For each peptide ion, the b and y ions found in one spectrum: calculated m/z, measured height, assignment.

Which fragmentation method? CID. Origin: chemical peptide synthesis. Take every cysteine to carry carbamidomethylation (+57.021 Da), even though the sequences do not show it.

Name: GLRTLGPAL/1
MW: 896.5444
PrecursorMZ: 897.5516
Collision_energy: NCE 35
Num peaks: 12
300.192 17 y3
327.214 27 b3
357.213 13 y4
428.262 17 b4
470.297 13 y5
541.346 17 b5
571.345 13 y6
598.367 23 b6
695.420 13 b7
727.446 17 y7
766.457 100 b8
840.530 7 y8

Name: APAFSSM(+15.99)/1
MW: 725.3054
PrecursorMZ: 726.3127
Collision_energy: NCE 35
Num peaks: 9
240.134 12 b3
253.085 22 y2
340.117 21 y3
387.203 65 b4
474.235 54 b5
487.186 86 y4
558.223 19 y5
561.267 100 b6
655.276 30 y6

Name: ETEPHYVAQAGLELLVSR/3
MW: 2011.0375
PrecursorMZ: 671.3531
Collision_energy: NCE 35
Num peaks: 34
262.151 22 y2
358.719 2 y6++
360.140 1 b3
361.219 67 y3
415.261 3 y7++
443.771 1 y8++
457.193 1 b4
474.303 54 y4
479.290 5 y9++
528.243 7 b9++
543.319 4 y10++
563.762 13 b10++
578.838 4 y11++
587.388 38 y5
592.273 21 b11++
594.252 1 b5
628.372 1 y12++
648.815 43 b12++
713.336 43 b13++
716.430 41 y6
757.315 1 b6
769.878 66 b14++
826.420 100 b15++
829.514 13 y7
856.384 4 b7
875.954 60 b16++
886.536 21 y8
891.481 2 y16++
919.470 26 b17++
927.421 4 b8
957.573 8 y9
1055.479 5 b9
1126.516 3 b10
1183.538 3 b11

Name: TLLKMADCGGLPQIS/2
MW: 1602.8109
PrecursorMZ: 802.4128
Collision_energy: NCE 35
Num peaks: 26
328.223 2 b3
444.245 48 y4
456.318 1 b4
557.329 3 y5
580.794 1 b11++
587.359 2 b5
614.351 1 y6
629.320 1 b12++
658.396 9 b6
671.372 5 y7
693.349 24 b13++
695.347 6 y13++
749.891 71 b14++
751.889 1 y14++
773.423 21 b7
831.403 6 y8
933.453 6 b8
946.430 9 y9
990.475 3 b9
1017.467 2 y10
1047.496 5 b10
1148.507 5 y11
1160.580 100 b11
1257.633 2 b12
1276.602 2 y12
1385.692 3 b13

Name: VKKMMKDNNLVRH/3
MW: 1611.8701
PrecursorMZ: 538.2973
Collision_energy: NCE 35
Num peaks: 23
228.171 7 b2
312.178 2 y2
356.266 2 b3
373.724 1 b6++
376.712 3 y6++
411.246 8 y3
431.238 1 b7++
434.225 2 y7++
487.306 5 b4
488.259 6 b8++
498.273 3 y8++
524.330 5 y4
563.793 7 y9++
601.823 9 b10++
618.347 1 b5
629.313 30 y10++
638.373 2 y5
693.361 100 y11++
729.408 13 b12++
752.416 2 y6
757.408 3 y12++
861.469 2 b7
867.443 2 y7

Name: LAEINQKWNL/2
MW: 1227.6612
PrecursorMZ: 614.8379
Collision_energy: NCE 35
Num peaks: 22
185.128 10 b2
246.145 16 y2
314.171 31 b3
399.229 45 b7++
401.714 2 y6++
427.255 29 b4
432.224 10 y3
458.256 8 y7++
492.269 12 b8++
522.777 16 y8++
541.298 41 b5
549.291 100 b9++
558.296 24 y9++
560.319 27 y4
669.357 27 b6
688.378 12 y5
797.452 12 b7
802.421 49 y6
915.505 22 y7
983.531 43 b8
1044.547 16 y8
1097.574 4 b9